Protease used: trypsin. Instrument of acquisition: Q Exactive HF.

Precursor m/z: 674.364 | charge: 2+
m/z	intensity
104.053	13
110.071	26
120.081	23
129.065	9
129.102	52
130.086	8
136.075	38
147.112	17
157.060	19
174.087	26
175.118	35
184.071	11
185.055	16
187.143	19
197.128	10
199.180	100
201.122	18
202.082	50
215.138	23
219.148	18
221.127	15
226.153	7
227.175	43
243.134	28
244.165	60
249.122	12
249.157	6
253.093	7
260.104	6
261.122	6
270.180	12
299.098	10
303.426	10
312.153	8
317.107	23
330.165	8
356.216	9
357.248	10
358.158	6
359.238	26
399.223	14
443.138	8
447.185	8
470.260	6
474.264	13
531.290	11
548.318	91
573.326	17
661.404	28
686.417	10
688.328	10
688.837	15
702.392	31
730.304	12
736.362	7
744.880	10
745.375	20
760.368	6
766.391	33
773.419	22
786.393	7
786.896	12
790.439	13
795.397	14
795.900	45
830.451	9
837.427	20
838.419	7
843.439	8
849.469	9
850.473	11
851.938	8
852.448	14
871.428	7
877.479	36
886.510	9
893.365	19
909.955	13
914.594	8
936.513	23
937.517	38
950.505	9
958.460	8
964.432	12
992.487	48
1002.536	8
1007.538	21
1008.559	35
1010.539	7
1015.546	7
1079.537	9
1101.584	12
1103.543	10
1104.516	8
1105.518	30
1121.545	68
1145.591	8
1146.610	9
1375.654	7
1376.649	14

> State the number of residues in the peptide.
Residues: 11.

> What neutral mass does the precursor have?
By the relation M = (m/z − 1.00728) × 2, M is 1346.713 Da.

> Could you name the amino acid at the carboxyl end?
Residue: arginine (R).

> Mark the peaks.
* 175.118 = y1 +R
* 548.318 = y4 +PYI
* 661.404 = y5 +I
* 790.439 = y6 +E
* 877.479 = y7 +S
* 992.487 = y8 +D
* 1121.545 = y9 +E
* 227.175 = b2 +LL
* 356.216 = b3 +E
* 531.290 = y4-17
* 773.419 = y6-17
* 1103.543 = y9-18
* 1104.516 = y9-17
* 199.180 = a2
* 312.153 = int SEI-18
* 330.165 = int SEI
* 358.158 = int LED
* 136.075 = imm Y

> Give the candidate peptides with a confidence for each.
LLEDSEIPYIR (99%)
Probably mixed in: NSDITIDDHASYIVDLAR [z=3] - b2 202.082, b3 317.107, y3 359.238, y4 474.264, y6 686.417, y8 936.513